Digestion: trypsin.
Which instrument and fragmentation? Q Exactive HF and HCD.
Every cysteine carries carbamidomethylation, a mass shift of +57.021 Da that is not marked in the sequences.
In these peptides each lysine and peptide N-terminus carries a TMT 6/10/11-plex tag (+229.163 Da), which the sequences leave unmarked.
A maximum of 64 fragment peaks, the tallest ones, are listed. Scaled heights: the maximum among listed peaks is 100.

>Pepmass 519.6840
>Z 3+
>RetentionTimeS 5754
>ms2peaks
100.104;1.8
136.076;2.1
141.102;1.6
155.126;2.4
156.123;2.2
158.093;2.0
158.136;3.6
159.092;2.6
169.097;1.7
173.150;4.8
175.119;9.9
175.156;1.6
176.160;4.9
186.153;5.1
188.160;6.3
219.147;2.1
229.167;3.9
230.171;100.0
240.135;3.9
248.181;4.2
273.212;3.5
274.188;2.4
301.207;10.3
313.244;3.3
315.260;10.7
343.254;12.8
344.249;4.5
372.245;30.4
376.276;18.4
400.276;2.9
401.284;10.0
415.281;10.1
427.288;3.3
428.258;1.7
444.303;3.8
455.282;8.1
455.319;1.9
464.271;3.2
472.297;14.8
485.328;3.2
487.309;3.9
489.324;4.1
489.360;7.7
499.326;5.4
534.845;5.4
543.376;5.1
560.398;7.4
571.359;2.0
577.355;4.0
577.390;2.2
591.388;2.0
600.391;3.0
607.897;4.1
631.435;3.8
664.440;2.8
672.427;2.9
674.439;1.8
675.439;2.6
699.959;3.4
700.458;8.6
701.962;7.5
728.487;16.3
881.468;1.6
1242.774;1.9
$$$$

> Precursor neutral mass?
1556.030 Da [(m/z − 1.00728) × 3].

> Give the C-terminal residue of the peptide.
The residue is lysine (K).

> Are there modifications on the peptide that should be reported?
No, none to report.

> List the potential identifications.
1. IEKPAALK (99%)

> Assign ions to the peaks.
230.171: cleaved tag
240.135: int(PAA)
315.260: a1
343.254: b1
376.276: y1
415.281: b3 2+
444.303: a2
472.297: b2
489.360: y2
499.326: b5 2+
534.845: b6 2+
543.376: y6 2+
560.398: y3
591.388: b7 2+
607.897: y7 2+
631.435: y4
728.487: y5